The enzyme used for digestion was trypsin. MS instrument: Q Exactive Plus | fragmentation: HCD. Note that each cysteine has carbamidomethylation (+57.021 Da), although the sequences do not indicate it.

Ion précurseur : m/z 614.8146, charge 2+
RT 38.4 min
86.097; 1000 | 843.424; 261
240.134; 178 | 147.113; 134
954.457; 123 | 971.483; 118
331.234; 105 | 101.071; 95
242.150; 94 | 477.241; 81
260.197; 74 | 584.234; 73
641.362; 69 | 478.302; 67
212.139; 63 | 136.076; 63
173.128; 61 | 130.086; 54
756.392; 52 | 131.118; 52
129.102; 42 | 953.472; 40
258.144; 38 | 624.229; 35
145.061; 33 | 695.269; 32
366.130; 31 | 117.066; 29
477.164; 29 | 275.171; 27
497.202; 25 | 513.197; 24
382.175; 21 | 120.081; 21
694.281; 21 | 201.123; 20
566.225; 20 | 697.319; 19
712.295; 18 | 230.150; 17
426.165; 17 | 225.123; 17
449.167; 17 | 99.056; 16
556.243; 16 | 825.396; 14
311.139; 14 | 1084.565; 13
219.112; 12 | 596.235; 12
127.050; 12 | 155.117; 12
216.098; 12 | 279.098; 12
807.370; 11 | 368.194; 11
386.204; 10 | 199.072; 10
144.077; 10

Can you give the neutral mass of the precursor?
Multiplying (m/z − 1.00728) by 2 gives a neutral mass of 1227.615 Da.

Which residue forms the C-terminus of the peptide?
Lysine, symbol K.

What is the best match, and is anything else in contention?
GSIQSDYFAIK
Assignment confidence: high
Other possibilities: none in contention

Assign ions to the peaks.
Imm-L/I 86.097; Imm-Q 101.071; a2 117.066; Imm-F 120.081; b2-H2O 127.050; y1-H2O 129.102; y1-NH3 130.086; Imm-Y 136.076; b2 145.061; y1 147.113; internal SI-CO 173.128; internal SI 201.123; internal QS 216.098; internal FA 219.112; a3 230.150; b3-H2O 240.134; internal IQ 242.150; b3 258.144; y2 260.197; internal DY 279.098; internal YF 311.139; y3 331.234; internal SDY 366.130; b4-H2O 368.194; internal YFA 382.175; b4 386.204; internal DYF 426.165; y8-H2O++ 477.241; y4 478.302; internal DYFA 497.202; internal SDYF 513.197; y5 641.362; y6 756.392; y7 843.424; y8-H2O 953.472; y8-NH3 954.457; y8 971.483; y9 1084.565

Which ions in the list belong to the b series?
b2, b3 and b4.

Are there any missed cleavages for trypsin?
Missed sites: 0.